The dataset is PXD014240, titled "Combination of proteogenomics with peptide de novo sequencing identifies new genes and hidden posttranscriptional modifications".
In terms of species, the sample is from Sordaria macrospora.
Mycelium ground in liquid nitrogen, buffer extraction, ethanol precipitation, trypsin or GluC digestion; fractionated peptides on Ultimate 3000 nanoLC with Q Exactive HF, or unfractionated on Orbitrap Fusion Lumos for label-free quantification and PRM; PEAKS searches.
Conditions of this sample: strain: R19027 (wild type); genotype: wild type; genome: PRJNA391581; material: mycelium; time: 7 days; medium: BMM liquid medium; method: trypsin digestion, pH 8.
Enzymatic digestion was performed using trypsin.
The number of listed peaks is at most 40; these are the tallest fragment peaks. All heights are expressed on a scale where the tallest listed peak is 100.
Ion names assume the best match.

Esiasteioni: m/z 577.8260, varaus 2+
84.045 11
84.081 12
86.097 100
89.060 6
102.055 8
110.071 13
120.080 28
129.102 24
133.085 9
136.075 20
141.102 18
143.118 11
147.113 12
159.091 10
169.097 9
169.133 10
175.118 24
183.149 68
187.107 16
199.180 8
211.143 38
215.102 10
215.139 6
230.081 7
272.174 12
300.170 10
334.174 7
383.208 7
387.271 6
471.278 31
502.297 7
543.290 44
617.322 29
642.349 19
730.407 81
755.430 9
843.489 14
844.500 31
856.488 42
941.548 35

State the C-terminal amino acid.
It is arginine (R).

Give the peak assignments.
86.10 -> imm. L/I; 175.12 -> y1; 187.11 -> a2; 215.10 -> b2; 387.27 -> y3; 502.30 -> y4; 617.32 -> y5; 730.41 -> y6; 843.49 -> y7

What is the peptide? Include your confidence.
VDPIIDDVIR (99%)

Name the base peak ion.
Peak m/z 86.097 -> imm. L/I: the immonium ion of leucine or isoleucine.

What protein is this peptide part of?
Dienelactone hydrolase domain-containing protein (SMACR_09573, A0A8S8Z9P7), residues 107 to 116.

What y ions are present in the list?
y1, y3, y4, y5, y6 and y7.

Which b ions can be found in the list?
b2.